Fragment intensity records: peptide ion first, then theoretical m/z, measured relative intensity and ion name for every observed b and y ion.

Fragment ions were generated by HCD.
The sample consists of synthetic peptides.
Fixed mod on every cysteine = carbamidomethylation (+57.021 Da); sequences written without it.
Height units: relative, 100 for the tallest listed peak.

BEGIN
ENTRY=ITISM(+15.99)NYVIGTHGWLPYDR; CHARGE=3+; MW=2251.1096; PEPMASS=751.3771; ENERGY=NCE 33
Product m/z	rel_int	label
175.119	46	y1
215.139	73	b2
290.146	3	y2
415.255	3	b4
453.209	4	y3
522.257	17	y8²⁺
550.262	100	y4
572.780	2	y9²⁺
601.291	19	y10²⁺
657.833	29	y11²⁺
663.346	35	y5
707.367	30	y12²⁺
788.899	22	y13²⁺
845.920	31	y14²⁺
849.425	23	y6
906.447	62	y7
919.438	14	y15²⁺
962.954	49	y16²⁺
1019.496	9	y17²⁺
1043.506	35	y8
1070.020	4	y18²⁺
1144.553	12	y9
1201.575	72	y10
1314.659	48	y11
1413.727	19	y12
END

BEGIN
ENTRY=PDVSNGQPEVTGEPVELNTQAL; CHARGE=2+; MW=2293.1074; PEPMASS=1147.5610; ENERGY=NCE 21
Product m/z	rel_int	label
659.372	8	y6
698.310	80	b7
924.406	12	b9
984.536	98	y9
1023.474	53	b10
1124.522	30	b11
1170.600	25	y11
1271.648	44	y12
1310.586	100	b13
1506.707	13	b15
1596.812	76	y15
1748.834	13	b17
END

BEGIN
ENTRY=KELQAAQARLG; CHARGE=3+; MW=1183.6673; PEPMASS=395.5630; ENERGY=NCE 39
Product m/z	rel_int	label
189.123	14	y2
250.147	7	b4²⁺
258.145	17	b2
345.224	17	y3
371.229	32	b3
416.262	84	y4
499.287	15	b4
544.320	100	y5
570.325	15	b5
615.357	24	y6
641.362	2	b6
686.394	7	y7
END

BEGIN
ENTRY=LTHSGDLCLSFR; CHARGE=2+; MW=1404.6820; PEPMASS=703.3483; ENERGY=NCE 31
Product m/z	rel_int	label
175.119	9	y1
215.139	6	b2
322.187	3	y2
352.198	19	b3
409.219	6	y3
439.230	7	b4
522.303	4	y4
596.282	92	y10²⁺
611.278	8	b6
646.806	21	y11²⁺
682.334	11	y5
724.362	2	b7
795.418	25	y6
884.393	3	b8
910.445	9	y7
967.467	47	y8
1054.499	100	y9
1191.557	16	y10
1292.605	1	y11
END

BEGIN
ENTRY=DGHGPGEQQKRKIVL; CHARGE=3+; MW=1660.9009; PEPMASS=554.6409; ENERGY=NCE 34
Product m/z	rel_int	label
132.102	13	y1
173.056	2	b2
231.170	14	y2
310.115	48	b3
325.630	3	b7²⁺
367.136	27	b4
389.659	2	b8²⁺
442.806	2	y7²⁺
506.835	2	y8²⁺
521.210	2	b6
571.356	2	y9²⁺
599.867	4	y10²⁺
628.450	5	y5
648.393	38	y11²⁺
650.253	7	b7
659.834	11	b12²⁺
676.904	100	y12²⁺
716.376	10	b13²⁺
745.434	4	y13²⁺
756.545	5	y6
765.910	6	b14²⁺
778.311	2	b8
884.604	4	y7
END

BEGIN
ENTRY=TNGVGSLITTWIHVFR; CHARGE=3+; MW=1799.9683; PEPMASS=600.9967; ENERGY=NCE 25
Product m/z	rel_int	label
175.119	2	y1
216.098	27	b2
273.119	21	b3
279.661	2	y4²⁺
322.187	4	y2
372.188	10	b4
421.256	5	y3
429.243	5	y6²⁺
479.767	3	y7²⁺
530.290	13	y8²⁺
558.315	13	y4
586.832	21	y9²⁺
629.325	2	b7
643.374	8	y10²⁺
671.399	9	y5
686.890	12	y11²⁺
715.401	100	y12²⁺
764.935	10	y13²⁺
793.446	47	y14²⁺
850.468	3	y15²⁺
857.478	8	y6
958.526	8	y7
1059.573	20	y8
1172.657	8	y9
END